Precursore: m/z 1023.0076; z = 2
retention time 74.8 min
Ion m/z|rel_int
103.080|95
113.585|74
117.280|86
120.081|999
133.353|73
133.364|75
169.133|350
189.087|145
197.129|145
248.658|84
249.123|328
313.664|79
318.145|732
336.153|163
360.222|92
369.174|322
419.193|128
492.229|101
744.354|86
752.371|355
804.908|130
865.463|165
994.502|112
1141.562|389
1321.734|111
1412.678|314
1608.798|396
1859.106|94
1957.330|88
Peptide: TSFTPVGDVFELNFMNVK (0.99)
Chemical formula: C94H141N21O28S
Error: +1.5 ppm
Explained intensity: 81%
Bond coverage: 8 of 17
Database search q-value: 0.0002
Source protein: Dolichyl-diphosphooligosaccharide--protein glycosyltransferase subunit 2 (RPN2, P04844)
Protein positions: 323-340
Observed mass: 2044.001 Da
Fragment ions:
imm(F): 120.081
int PV-CO: 169.133
b(2): 189.087
int PV: 197.129
int FT: 249.123
b(3)-H2O: 318.145
b(3): 336.153
y(3): 360.222
int PVGD: 369.174
b(4)-H2O: 419.193
y(6): 752.371
y(14)++: 804.908
y(8): 994.502
y(9): 1141.562
y(12): 1412.678
y(14): 1608.798

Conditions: In terms of species, the sample is from Homo sapiens. Proteins were cut into peptides with trypsin. Run on Q Exactive HF.